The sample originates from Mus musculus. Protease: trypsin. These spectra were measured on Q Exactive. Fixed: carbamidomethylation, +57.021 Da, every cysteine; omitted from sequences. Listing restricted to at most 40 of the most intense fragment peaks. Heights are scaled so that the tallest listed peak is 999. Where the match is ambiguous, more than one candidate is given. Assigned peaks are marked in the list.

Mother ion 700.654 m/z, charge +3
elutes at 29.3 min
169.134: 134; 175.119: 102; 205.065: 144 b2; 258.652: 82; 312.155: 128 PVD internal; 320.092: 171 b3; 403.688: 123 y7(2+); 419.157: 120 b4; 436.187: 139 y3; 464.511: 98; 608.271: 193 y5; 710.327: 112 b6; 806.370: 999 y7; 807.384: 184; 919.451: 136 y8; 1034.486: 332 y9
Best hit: M[Oxidation]GDVYKCPVDLPTATCEK, probability 0.99
Modified residues: oxidation on M1
Calculated monoisotopic mass: 2098.9373 Da
Explained intensity: 81%
Backbone bonds with an ion: 9 of 17
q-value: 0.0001
Taxon: Mus musculus